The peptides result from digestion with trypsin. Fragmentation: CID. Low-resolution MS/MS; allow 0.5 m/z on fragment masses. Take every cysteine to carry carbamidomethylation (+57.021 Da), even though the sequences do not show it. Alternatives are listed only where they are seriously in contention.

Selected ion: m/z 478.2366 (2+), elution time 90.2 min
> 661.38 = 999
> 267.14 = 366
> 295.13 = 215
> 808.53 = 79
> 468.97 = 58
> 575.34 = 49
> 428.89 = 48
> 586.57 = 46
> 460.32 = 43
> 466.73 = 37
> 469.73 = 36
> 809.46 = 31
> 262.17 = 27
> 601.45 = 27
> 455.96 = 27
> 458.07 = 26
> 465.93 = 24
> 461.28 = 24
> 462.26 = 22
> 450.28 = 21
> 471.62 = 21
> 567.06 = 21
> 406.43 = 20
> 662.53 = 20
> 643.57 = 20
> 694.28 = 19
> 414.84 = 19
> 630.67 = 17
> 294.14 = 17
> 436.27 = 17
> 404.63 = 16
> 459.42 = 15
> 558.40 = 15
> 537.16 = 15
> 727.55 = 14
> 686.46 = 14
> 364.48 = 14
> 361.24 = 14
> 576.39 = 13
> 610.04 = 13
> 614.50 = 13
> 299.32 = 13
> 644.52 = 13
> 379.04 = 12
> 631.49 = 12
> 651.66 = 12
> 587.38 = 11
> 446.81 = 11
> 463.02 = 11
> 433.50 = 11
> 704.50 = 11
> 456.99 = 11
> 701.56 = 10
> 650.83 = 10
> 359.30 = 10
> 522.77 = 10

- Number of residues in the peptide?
  Peptide length = 7 residues.

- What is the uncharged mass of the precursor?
  By the relation M = (m/z − 1.00728) × 2, M is 954.459 Da.

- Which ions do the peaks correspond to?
  - 262.17: y2
- 661.38: y5
- 808.53: y6
- 295.13: b2
- 267.14: a2
- 662.53: y5 isotope

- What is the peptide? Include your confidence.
  FFWNVDK
Assignment confidence: 0.98

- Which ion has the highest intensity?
  Identity of m/z 661.38: y5 - the last 5 residues (WNVDK), charge 1+.